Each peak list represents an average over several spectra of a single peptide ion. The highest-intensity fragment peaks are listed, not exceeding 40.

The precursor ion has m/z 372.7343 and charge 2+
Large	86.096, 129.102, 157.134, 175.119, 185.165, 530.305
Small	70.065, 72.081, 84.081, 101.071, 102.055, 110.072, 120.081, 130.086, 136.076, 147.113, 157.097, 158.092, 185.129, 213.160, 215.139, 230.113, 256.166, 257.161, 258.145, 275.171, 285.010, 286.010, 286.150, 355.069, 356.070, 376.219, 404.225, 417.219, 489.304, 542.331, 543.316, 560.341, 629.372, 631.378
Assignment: LAALTQK
Assignment confidence: firm
Competing matches: none close
Modified residues: none
Formula: C33H61N9O10
Explained intensity: 59%
Bond coverage: 6 of 6
Source protein: Orotidine 5'-phosphate decarboxylase (pyrF, P08244)
Residues: 154-160
Protein's organism: Escherichia coli
Annotation:
mz,ion
86.096,L/I immonium
157.134,a2
129.102,y1-H2O
185.129,b2
631.378,y6
560.341,y5
376.219,y3
147.113,y1
258.145,y2-NH3
84.081,K-NH3 immonium
275.171,y2
230.113,int(TQ)
101.071,Q immonium
130.086,y1-NH3
489.304,y4
257.161,y2-H2O
256.166,b3
542.331,y5-H2O
215.139,int(LT)
543.316,y5-NH3

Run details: Biological source: Escherichia coli. Fragmentation was done with HCD.